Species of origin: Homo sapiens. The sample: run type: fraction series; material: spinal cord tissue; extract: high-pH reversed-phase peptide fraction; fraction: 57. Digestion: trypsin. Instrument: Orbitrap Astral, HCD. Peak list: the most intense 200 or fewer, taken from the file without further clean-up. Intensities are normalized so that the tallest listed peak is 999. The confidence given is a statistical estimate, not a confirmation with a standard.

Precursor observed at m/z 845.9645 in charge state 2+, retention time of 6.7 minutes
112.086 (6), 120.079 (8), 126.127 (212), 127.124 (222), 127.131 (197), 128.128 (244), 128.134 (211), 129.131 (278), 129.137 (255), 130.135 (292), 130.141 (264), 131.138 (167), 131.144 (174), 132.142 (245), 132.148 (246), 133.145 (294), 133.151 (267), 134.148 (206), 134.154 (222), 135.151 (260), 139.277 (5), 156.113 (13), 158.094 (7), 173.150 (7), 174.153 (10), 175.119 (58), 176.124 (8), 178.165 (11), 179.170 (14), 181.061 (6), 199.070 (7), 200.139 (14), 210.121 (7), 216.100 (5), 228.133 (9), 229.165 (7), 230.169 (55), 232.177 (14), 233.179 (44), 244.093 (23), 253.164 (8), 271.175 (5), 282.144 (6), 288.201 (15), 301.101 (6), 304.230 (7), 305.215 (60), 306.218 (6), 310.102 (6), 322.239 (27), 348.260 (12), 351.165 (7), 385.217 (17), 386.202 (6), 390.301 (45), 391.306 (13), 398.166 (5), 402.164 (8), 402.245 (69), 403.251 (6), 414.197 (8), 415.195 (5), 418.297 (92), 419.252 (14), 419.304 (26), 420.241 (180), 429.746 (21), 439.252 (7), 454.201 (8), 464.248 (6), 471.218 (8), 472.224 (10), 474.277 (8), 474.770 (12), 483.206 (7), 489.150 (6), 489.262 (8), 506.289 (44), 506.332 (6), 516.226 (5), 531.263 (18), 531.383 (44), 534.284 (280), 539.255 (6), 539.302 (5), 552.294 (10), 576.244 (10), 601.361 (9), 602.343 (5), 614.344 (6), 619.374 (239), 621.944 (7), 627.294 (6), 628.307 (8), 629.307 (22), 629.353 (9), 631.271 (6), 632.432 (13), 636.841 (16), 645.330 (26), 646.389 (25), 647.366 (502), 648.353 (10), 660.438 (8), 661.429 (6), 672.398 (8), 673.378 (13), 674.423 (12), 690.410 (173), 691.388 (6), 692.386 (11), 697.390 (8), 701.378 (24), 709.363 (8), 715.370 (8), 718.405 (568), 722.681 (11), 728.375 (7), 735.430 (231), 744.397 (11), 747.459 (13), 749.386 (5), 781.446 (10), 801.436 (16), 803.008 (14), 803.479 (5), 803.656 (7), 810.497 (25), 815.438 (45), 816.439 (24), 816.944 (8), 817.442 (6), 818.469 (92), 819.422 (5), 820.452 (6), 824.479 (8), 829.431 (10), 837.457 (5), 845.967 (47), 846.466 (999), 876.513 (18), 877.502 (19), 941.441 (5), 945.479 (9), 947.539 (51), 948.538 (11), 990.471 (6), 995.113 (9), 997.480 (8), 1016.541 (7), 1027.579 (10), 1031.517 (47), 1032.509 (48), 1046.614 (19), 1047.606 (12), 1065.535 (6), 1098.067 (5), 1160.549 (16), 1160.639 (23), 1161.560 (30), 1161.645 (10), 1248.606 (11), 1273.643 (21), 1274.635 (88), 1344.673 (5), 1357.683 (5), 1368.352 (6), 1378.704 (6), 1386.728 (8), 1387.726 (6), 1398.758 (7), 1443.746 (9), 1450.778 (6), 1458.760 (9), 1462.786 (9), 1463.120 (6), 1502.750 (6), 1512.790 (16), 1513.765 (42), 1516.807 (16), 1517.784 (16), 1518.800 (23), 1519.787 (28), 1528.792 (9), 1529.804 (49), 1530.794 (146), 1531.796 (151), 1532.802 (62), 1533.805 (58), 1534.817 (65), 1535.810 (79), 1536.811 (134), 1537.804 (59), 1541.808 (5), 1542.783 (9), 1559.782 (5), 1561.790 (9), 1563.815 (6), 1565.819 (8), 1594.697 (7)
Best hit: [+304.2071]-LLESEAVNENLR [90%]
Mods: a TMTpro tag on the N-terminus
Calculated monoisotopic mass: 1689.9222 Da
Mass error: -4.6 ppm
From protein: Kinesin-like protein KIF21A (KIF21A, Q7Z4S6)
Location: 493-504
Protein's organism: Homo sapiens
Precursor neutral mass: 1689.914 Da
Marked peaks: 175.12 -> y(1) | 288.20 -> y(2) | 402.25 -> y(3) | 645.33 -> y(5) | 744.40 -> y(6) | 815.44 -> y(7) | 1031.52 -> y(9) | 1160.55 -> y(10) | 1273.64 -> y(11) | 418.30 -> b(1) | 531.38 -> b(2) | 660.44 -> b(3) | 747.46 -> b(4) | 876.51 -> b(5) | 947.54 -> b(6) | 1046.61 -> b(7) | 1160.64 -> b(8) | 1516.81 -> b(11) | 158.09 -> y(1)-NH3 | 271.18 -> y(2)-NH3 | 385.22 -> y(3)-NH3 | 628.31 -> y(5)-NH3 | 1386.73 -> b(10)-NH3 | 390.30 -> a(1) | 632.43 -> a(3) | 837.46 -> p-NH3^2+ | 845.97 -> p^2+ | 112.09 -> imm. R-NH3 | 305.22 -> tag ion | 126.13 -> reporter | 127.12 -> reporter | 127.13 -> reporter | 128.13 -> reporter | 128.13 -> reporter | 129.13 -> reporter | 129.14 -> reporter | 130.14 -> reporter | 130.14 -> reporter | 131.14 -> reporter | 131.14 -> reporter | 132.14 -> reporter | 132.15 -> reporter | 133.15 -> reporter | 133.15 -> reporter | 134.15 -> reporter | 134.15 -> reporter | 135.15 -> reporter | 176.12 -> y(1) 13C | 306.22 -> tag ion 13C | 391.31 -> a(1) 13C | 403.25 -> y(3) 13C | 419.30 -> b(1) 13C | 816.44 -> y(7) 13C | 817.44 -> y(7) 13C2 | 948.54 -> b(6) 13C | 1161.65 -> b(8) 13C | 1387.73 -> b(10)-NH3 13C